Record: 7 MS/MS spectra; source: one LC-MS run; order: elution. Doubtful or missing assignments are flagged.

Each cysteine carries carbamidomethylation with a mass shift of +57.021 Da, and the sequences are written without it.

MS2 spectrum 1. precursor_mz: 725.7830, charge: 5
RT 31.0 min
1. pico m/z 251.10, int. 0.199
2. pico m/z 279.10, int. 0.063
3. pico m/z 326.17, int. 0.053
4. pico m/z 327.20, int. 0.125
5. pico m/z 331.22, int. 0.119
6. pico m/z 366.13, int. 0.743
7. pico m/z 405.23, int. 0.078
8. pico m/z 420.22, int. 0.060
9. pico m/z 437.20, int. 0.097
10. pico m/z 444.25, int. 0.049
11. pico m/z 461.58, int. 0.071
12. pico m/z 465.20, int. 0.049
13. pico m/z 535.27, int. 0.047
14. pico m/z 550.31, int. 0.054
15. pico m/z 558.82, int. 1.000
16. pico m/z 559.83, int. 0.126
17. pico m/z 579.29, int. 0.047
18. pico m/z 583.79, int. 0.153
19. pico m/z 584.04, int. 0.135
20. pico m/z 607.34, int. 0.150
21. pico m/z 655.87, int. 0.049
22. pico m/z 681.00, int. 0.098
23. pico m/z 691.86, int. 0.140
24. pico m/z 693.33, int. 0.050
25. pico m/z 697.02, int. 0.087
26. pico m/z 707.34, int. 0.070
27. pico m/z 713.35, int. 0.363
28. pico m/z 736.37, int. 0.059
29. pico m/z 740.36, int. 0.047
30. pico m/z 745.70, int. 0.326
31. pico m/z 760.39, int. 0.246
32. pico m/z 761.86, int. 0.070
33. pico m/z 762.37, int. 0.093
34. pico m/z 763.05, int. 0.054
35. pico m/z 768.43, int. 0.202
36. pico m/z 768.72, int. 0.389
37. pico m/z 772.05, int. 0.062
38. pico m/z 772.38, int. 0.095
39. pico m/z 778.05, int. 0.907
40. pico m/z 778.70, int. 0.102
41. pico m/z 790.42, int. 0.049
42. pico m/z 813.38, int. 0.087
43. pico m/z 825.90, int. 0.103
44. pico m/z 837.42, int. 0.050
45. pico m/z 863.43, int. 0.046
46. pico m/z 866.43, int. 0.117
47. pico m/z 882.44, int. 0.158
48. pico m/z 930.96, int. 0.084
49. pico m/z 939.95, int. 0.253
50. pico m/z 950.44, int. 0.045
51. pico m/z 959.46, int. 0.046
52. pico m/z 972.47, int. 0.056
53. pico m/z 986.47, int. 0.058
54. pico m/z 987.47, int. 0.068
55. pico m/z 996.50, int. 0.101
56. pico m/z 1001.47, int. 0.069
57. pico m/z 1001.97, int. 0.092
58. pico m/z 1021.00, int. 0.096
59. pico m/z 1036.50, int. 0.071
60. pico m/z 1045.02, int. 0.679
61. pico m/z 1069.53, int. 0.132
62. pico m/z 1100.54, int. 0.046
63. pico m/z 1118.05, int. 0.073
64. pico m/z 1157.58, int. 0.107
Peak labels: 558.82 [b11++], 1045.02 [y19++], 939.95 [y17++], 768.43 [b15++], 882.44 [y16++], 607.34 [b12++], 327.20 [b3+], 1157.58 [y21++], 825.90 [y15++], 996.50 [y18++], 772.38 [y21+++ 13C], 762.37 [y14++ 13C], 930.96 [y17-H2O++], 405.23 [b12+++], 1036.50 [y19-NH3++], 761.86 [y14++], 772.05 [y21+++], 420.22 [PPPQ internal], 550.31 [b11-NH3++], 326.17 [PLD internal], 693.33 [y13++], 655.87 [b13++], 1100.54 [y20-NH3++]
Best match: NLVLHSARPGAPPPQPLDLQHRAQAGANTRPCPS isolated at M+1
Confidence: strong, 90%
Order taken from the database: N1-V3, L4-A11, P14-Q15, R22-S34

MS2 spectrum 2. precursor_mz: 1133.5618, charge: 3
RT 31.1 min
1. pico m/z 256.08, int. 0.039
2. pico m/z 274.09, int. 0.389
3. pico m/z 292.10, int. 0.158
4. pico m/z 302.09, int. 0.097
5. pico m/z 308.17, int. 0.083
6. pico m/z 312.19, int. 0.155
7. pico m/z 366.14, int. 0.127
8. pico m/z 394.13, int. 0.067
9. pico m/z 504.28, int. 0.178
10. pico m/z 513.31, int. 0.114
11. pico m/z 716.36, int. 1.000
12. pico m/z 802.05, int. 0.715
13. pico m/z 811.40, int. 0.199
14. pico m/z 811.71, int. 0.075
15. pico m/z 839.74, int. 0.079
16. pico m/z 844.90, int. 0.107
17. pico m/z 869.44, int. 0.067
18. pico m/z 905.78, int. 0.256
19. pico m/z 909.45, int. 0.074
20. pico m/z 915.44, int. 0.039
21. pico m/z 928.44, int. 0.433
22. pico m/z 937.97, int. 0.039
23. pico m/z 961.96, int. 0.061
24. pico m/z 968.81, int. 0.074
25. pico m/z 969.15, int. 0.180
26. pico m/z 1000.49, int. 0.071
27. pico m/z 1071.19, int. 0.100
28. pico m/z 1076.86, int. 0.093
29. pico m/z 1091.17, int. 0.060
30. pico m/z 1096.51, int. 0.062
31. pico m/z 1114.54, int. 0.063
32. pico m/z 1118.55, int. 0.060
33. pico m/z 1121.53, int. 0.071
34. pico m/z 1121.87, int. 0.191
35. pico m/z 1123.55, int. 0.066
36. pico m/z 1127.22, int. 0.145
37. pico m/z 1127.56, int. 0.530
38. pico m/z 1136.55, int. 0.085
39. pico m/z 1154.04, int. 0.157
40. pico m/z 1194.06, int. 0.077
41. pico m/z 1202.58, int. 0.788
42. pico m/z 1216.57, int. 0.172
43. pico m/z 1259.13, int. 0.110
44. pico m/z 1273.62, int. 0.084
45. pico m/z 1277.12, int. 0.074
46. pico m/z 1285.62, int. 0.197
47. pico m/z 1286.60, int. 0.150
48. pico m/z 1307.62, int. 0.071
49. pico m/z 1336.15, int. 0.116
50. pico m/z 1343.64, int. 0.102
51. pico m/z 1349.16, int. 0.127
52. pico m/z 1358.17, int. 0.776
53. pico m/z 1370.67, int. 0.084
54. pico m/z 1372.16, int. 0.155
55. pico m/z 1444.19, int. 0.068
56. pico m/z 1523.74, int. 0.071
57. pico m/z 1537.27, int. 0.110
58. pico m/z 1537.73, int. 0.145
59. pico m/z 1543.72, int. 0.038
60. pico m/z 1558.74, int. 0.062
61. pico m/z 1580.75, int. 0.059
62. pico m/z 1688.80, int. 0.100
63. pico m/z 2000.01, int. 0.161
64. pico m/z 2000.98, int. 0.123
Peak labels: 716.36 [y6+], 1202.58 [y23++], 1358.17 [y26++], 1127.56 [precursor-H2O+++], 928.44 [y8+], 504.28 [y4+], 1154.04 [y22++], 312.19 [TPL internal], 1349.16 [y26-H2O++], 1259.13 [y24++], 1343.64 [y12+], 1194.06 [y23-NH3++], 1307.62 [y25++], 1096.51 [y21-H2O++], 1543.72 [y14+]
Best match: (+42.01)-WSLAIATPLPPTSAHGNVAEGETKPDPDVTER
Confidence: strong, 90%
Order taken from the database: W1-A6, P11-V18, A19-E20, G21-K24, P25-D26, P27-D28, V29-R32

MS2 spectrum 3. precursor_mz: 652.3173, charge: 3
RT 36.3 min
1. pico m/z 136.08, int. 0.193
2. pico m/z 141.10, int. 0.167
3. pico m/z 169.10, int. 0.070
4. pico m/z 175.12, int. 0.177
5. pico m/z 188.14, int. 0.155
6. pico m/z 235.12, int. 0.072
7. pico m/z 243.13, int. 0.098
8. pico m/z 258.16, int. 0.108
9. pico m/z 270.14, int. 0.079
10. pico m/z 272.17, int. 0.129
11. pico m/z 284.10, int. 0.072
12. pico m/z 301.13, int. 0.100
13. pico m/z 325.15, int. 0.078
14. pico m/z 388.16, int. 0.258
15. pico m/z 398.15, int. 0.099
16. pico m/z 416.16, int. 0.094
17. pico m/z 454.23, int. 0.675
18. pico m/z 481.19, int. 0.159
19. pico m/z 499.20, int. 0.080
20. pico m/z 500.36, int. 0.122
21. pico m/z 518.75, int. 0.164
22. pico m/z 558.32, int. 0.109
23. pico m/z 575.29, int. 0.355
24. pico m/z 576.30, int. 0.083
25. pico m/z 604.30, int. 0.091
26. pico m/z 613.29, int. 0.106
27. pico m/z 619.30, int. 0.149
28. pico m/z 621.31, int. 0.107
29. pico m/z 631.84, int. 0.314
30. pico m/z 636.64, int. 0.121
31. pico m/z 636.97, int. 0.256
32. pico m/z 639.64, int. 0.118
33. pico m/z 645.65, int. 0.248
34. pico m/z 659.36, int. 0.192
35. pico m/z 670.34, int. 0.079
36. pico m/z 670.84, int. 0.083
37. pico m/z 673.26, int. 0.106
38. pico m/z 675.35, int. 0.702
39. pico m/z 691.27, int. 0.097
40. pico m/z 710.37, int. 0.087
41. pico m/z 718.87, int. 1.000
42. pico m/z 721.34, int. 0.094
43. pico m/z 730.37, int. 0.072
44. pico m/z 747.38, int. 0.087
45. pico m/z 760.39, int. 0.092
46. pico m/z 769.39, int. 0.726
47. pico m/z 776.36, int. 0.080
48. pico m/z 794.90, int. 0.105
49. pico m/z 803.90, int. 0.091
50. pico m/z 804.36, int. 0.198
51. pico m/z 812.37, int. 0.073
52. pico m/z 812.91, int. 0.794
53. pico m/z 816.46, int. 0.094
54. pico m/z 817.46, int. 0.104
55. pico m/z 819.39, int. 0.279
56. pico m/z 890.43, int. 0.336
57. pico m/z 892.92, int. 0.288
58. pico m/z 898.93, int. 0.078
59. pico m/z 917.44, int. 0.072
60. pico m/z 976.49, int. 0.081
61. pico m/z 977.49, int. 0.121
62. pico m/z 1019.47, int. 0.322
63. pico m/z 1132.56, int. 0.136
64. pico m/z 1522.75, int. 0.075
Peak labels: 718.87 [y12++], 812.91 [y14++], 769.39 [y13++], 675.35 [y11++], 454.23 [y7++], 575.29 [y9++], 890.43 [y7-NH3+], 1019.47 [y8-NH3+], 631.84 [y10++], 892.92 [y15++], 819.39 [y6-NH3+], 659.36 [y5-NH3+], 518.75 [y8++], 1132.56 [y9-NH3+], 272.17 [y2+], 558.32 [y4-NH3+], 243.13 [LE internal], 760.39 [y13-H2O++], 803.90 [y14-H2O++]
Best match: (+42.01)-KCSTSSLLEACTFRRP
Confidence: strong, 95%
Order taken from the database: A10-R14, R15-P16

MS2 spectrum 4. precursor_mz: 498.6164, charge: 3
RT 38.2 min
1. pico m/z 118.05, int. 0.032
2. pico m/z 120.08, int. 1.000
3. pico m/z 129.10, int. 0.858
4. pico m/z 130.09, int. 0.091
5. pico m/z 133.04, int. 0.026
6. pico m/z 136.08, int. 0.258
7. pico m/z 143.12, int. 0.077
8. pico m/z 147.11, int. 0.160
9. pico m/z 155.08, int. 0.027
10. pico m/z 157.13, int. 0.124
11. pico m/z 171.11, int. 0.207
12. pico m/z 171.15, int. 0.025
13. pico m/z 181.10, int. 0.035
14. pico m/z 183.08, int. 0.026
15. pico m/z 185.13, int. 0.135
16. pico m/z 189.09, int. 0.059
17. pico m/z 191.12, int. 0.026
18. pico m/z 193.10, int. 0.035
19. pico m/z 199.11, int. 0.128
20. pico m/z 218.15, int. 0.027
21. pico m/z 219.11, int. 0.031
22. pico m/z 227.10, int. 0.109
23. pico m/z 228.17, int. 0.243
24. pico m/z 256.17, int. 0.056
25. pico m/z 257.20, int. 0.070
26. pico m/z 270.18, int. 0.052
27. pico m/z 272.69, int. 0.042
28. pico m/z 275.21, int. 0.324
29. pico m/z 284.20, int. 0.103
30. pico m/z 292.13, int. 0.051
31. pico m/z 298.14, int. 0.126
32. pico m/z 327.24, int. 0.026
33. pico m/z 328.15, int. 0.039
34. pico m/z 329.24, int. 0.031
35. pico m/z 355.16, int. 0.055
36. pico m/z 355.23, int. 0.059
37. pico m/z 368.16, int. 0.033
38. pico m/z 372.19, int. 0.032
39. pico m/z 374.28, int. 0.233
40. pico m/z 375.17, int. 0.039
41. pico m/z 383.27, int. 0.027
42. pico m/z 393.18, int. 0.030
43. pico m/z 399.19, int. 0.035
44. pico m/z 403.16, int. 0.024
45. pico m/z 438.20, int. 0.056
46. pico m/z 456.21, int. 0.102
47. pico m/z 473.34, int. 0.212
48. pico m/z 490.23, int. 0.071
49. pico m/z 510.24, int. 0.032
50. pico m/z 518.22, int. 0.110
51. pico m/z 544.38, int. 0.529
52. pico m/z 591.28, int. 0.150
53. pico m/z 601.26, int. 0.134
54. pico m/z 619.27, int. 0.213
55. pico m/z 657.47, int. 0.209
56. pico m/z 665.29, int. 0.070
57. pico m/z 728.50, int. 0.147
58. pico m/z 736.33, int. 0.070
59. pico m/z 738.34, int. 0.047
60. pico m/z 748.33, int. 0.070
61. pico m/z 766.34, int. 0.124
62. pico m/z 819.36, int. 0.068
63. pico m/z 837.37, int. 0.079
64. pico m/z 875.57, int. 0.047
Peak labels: 120.08 [imm. F], 129.10 [y1-H2O+], 544.38 [y5+], 275.21 [y2+], 136.08 [imm. Y], 228.17 [VK internal], 374.28 [y3+], 619.27 [b6+], 473.34 [y4+], 657.47 [y6+], 171.11 [a2+], 147.11 [y1+], 591.28 [a6+], 728.50 [y7+], 185.13 [AI internal], 601.26 [b6-H2O+], 199.11 [b2+], 298.14 [PEA internal], 157.13 [AI-CO internal], 766.34 [b7+], 518.22 [PEAGY internal], 227.10 [PE internal], 284.20 [IAV internal], 456.21 [b5+], 130.09 [y1-NH3+], 837.37 [b8+], 665.29 [PEAGYF internal], 748.33 [b7-H2O+], 257.20 [y2-H2O+], 819.36 [b8-H2O+], 355.23 [AIAV internal], 438.20 [b5-H2O+], 256.17 [AIA internal], 355.16 [PEAG internal], 270.18 [AVV internal], 292.13 [AGY internal], 875.57 [y8+], 738.34 [a7+], 272.69 [y5++], 328.15 [b3+], 181.10 [b2-H2O+], 399.19 [b4+], 368.16 [GYF internal], 329.24 [y6++], 219.11 [FA internal], 383.27 [IAVV internal], 191.12 [FA-CO internal], 327.24 [VVK internal]
Best match: TPEAGYFAIAVVKK
Confidence: very strong, 98%
Order taken from the database: T1-P2

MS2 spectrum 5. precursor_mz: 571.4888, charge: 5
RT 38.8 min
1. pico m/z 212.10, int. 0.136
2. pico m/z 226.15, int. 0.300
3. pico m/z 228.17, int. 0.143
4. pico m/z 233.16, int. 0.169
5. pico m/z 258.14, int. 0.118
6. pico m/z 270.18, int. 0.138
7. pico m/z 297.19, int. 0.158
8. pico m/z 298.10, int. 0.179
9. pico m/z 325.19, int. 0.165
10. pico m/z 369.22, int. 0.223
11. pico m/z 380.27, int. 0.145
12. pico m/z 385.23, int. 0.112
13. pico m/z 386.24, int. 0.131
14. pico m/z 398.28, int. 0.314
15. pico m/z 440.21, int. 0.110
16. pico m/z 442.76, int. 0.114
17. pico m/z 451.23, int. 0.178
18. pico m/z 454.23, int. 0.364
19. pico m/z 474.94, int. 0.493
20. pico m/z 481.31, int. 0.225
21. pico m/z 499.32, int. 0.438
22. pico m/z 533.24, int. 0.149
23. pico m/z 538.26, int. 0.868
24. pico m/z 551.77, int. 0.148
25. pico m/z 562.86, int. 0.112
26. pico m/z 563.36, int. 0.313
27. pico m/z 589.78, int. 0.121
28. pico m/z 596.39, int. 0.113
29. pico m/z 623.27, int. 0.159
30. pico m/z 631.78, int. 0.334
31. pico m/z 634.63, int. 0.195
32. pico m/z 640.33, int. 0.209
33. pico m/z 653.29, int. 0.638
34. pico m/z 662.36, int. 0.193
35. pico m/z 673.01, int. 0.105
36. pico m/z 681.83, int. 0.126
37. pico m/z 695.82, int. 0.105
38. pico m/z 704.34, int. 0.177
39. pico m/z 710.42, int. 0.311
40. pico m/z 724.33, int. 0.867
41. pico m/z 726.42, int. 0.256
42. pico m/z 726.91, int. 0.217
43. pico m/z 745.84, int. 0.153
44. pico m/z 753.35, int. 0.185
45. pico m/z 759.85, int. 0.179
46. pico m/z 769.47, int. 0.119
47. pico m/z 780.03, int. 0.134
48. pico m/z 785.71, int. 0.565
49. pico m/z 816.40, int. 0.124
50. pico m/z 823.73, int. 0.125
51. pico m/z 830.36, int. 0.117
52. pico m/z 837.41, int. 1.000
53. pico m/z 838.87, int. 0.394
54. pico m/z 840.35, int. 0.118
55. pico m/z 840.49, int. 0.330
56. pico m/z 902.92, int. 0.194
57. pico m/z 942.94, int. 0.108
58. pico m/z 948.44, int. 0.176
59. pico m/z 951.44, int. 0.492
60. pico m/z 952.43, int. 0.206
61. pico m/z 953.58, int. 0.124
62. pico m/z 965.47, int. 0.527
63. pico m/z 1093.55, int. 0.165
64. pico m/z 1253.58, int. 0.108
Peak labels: 837.41 [y7+], 538.26 [y4+], 724.33 [y6+], 653.29 [y5+], 785.71 [y21+++], 965.47 [y8+], 951.44 [y16++], 499.32 [b5+], 838.87 [y14++], 454.23 [PGGLE internal], 631.78 [y10++], 398.28 [GVKL internal], 710.42 [b8+], 226.15 [PK internal], 481.31 [b5-H2O+], 640.33 [PKGELD internal], 634.63 [y16+++], 902.92 [y15++], 753.35 [y20+++], 298.10 [CH internal], 451.23 [y3+], 948.44 [y8-NH3+], 325.19 [LPGG internal], 623.27 [y10-NH3++], 745.84 [y12++], 551.77 [y9++], 228.17 [VK internal], 212.10 [PGG internal], 386.24 [b4+], 258.14 [b3+], 830.36 [y14-NH3++], 942.94 [y16-NH3++], 673.01 [b19+++]
Best match: TGVKLPGGLEPKGELDCHQLADSFRE
Confidence: very strong, 99%
Order taken from the database: T1-V3, L9-E10, G13-E14, L15-D16, F24-E26

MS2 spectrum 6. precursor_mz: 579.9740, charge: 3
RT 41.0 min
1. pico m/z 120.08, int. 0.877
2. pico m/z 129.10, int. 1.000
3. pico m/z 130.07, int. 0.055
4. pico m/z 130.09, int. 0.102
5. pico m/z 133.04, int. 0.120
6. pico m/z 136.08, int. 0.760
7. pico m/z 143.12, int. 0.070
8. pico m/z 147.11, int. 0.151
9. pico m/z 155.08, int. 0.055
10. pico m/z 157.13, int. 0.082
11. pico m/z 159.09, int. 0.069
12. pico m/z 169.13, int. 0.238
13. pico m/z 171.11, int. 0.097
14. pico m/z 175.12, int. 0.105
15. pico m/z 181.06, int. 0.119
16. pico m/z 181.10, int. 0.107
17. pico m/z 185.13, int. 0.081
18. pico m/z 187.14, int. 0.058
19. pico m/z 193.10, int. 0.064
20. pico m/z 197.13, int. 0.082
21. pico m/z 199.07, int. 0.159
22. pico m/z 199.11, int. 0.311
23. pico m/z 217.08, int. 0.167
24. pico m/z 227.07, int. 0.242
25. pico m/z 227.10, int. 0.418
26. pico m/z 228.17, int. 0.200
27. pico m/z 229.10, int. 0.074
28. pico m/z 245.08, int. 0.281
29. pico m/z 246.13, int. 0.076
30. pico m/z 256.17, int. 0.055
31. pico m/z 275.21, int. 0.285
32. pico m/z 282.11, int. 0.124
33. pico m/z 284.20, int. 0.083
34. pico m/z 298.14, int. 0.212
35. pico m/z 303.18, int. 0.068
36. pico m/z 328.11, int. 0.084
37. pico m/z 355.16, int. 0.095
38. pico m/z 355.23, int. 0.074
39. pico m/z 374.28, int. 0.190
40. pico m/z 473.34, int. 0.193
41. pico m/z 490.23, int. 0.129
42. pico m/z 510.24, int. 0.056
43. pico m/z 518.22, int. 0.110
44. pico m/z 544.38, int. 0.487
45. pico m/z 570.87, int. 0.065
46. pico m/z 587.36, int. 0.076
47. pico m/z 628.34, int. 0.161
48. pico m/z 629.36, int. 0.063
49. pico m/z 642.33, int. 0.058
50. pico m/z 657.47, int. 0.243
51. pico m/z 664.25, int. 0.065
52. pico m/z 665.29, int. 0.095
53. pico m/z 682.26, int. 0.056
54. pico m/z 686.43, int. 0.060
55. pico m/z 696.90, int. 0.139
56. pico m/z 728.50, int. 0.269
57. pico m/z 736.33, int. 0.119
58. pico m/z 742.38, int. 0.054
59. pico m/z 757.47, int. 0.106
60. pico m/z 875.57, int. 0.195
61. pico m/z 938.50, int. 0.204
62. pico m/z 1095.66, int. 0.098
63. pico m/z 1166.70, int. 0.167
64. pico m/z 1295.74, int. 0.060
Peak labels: 129.10 [y1-H2O+], 120.08 [imm. F], 136.08 [imm. Y], 544.38 [y5+], 227.10 [PE internal], 199.11 [TP internal], 275.21 [y2+], 245.08 [b2+], 728.50 [y7+], 657.47 [y6+], 227.07 [b2-H2O+], 298.14 [PEA internal], 228.17 [VK internal], 875.57 [y8+], 473.34 [y4+], 374.28 [y3+], 217.08 [a2+], 1166.70 [y11+], 147.11 [y1+], 696.90 [y13++], 518.22 [PEAGY internal], 181.10 [TP-H2O internal], 130.09 [y1-NH3+], 1095.66 [y10+], 171.11 [AV internal], 355.16 [PEAG internal], 665.29 [PEAGYF internal], 328.11 [b3-H2O+], 284.20 [IAV internal], 157.13 [AI-CO internal], 185.13 [AI internal], 355.23 [AIAV internal], 143.12 [AV-CO internal], 1295.74 [y12+], 682.26 [b7-H2O+], 256.17 [AIA internal]
Best match: EDTPEAGYFAIAVVKK
Confidence: very strong, 99%
Order taken from the database: E1-D2, G7-Y8

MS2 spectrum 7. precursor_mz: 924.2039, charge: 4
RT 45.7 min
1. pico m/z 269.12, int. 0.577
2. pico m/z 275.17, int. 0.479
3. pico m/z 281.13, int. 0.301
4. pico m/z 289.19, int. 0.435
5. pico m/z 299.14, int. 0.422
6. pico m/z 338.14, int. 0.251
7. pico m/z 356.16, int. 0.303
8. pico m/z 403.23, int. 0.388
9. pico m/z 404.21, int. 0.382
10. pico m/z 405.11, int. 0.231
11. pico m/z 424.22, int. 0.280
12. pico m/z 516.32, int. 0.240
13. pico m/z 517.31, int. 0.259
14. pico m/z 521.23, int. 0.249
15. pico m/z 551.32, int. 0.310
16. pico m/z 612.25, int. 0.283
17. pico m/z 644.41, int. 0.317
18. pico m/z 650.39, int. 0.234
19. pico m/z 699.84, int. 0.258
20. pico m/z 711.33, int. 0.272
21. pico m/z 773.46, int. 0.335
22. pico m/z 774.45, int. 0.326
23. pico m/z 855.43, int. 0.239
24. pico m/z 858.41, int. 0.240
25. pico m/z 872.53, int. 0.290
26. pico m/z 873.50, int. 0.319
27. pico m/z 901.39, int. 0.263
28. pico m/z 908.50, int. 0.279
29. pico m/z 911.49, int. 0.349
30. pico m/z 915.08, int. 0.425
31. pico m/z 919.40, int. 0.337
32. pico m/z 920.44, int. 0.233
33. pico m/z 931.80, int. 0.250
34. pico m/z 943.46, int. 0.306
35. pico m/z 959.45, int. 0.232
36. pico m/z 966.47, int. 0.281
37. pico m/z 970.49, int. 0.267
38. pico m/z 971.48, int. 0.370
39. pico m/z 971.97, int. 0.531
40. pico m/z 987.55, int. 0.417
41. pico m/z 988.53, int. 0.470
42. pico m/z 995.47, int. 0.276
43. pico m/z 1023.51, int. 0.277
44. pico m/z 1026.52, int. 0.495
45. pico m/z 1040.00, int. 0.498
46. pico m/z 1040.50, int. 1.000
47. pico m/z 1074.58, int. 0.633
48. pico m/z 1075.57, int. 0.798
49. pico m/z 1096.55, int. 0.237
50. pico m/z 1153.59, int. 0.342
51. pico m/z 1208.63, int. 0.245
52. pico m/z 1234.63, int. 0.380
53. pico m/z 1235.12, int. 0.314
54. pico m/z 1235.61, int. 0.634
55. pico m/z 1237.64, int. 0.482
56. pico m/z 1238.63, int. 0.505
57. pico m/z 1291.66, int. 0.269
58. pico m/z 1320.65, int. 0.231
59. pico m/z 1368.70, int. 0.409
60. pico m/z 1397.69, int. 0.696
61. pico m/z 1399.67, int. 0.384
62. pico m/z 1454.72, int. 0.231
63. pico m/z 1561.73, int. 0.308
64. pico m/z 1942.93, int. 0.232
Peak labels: 1040.50 [y18++], 1075.57 [y10+ 13C], 1397.69 [y12+], 1235.61 [y21++ 13C], 1074.58 [y10+], 269.12 [GPN internal], 971.97 [y17++], 1238.63 [y11+ 13C], 1237.64 [y11+], 289.19 [y3+], 299.14 [PNS internal], 987.55 [y9+], 1368.70 [y24++], 403.23 [y4+], 1153.59 [y20++], 773.46 [y7+], 644.41 [y6+], 1235.12 [y21++], 943.46 [y16++], 356.16 [GPNS internal], 281.13 [PNS-H2O internal], 872.53 [y8+], 612.25 [b6-NH3+], 1291.66 [y22++], 901.39 [b9+], 931.80 [y25+++], 516.32 [y5+], 1942.93 [y17+]
Best match: LGPNSCSANGPGLYLIHGPN(+0.98)LYCYSDVEKLNAAK
Confidence: moderate, 65%
Runners-up: LGPNSCSANGPGLYLIHGPNLYCYSDVEKLN(+0.98)AAK (very weak, 10%); LGPNSCSANGPGLYLIHGPNLYCYSDVEKLNAAK isolated at M+1 (very weak, 10%)

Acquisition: The sample was taken from Homo sapiens. Recorded for this sample: strain: primary adipose-derived stem cells; medium: StemPro E8 serum- and albumin-free medium; time: 24 h preconditioning; method: nanoUPLC C18 reversed phase, Q Exactive Plus, positive mode, label-free. Frag. method: HCD.